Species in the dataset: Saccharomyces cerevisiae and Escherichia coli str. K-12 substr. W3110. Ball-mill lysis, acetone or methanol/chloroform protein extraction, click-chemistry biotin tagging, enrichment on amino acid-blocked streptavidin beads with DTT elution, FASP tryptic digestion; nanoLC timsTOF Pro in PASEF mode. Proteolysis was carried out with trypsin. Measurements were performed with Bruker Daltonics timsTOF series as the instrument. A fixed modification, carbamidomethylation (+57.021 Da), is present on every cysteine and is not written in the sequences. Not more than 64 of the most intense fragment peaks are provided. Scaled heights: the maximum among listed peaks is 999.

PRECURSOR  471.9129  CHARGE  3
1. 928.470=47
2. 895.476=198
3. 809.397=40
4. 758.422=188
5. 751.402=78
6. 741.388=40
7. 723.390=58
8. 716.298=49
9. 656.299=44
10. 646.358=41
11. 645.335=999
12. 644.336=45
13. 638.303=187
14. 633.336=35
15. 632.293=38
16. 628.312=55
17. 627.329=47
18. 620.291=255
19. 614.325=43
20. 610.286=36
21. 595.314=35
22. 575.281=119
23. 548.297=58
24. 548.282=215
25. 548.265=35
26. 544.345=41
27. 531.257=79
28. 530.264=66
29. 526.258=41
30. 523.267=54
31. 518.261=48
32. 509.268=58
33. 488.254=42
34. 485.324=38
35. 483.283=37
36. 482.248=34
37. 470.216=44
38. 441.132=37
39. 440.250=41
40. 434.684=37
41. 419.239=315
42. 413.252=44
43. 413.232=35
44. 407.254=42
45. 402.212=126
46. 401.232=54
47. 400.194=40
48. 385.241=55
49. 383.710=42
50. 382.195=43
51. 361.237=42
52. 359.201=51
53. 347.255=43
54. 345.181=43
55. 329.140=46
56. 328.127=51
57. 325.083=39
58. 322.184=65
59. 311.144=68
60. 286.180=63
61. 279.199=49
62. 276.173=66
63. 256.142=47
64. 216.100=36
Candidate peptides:
* ENFKHLPEPFR (prob. 99%)
Modified residues: none
Mass error: -2.3 ppm
Share of listed intensity explained: 51%
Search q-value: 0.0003
Source protein: Tryptophanase (tnaA, Q8XB34)
Protein's organism: Escherichia coli
Precursor neutral mass: 1412.717 Da
Order not shown by the fragments: E1-K4, F10-R11
Ion assignments:
y2: 322.184
y3: 419.239
y4: 548.282
y5: 645.335
y6: 758.422
y7: 895.476
y3-H2O: 401.232
y3-NH3: 402.212
y4-NH3: 531.257
y5-H2O: 627.329
y5-NH3: 628.312
y6-NH3: 741.388
b5-H2O: 638.303
a2: 216.100
internal FKH: 413.232